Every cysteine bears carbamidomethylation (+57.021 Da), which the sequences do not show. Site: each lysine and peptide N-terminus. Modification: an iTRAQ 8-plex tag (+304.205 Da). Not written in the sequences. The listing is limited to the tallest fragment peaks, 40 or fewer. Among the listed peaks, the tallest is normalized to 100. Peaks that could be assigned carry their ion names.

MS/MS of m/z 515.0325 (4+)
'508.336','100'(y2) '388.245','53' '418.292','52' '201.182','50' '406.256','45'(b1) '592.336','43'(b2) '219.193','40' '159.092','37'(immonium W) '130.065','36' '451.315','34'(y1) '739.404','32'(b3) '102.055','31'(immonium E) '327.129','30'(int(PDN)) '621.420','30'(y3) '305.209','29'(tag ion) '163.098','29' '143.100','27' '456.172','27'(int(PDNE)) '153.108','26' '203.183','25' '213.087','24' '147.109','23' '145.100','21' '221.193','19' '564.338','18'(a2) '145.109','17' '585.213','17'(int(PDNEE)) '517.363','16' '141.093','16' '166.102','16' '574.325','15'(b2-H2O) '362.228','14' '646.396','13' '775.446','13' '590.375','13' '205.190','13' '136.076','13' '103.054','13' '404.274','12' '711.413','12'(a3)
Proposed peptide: TWFPDNEELLGK
Estimated probability: 99%
Modified residues: only the fixed ones
Calculated monoisotopic mass: 2056.1091 Da
Precursor error: -4.0 ppm
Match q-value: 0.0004
Protein's organism: Microcystis aeruginosa
Observed mass: 2056.101 Da
Residues whose order the peaks leave open: P4-L9

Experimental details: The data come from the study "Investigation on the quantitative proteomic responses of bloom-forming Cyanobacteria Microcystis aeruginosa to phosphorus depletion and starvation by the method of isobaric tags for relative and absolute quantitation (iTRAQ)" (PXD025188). Origin (species): Microcystis aeruginosa. Experimental condition: strain: FACHB-905; material: cells; medium: BG-11 with varied phosphorus; time: 7 days; mixed conditions: phosphorus 5.4 mg/L (2 replicates), 0.054 mg/L (3 replicates), 0 mg/L (3 replicates); fraction: SCX fraction 5. Proteins were cut into peptides with trypsin. Data were collected with HCD fragmentation on Q Exactive HF.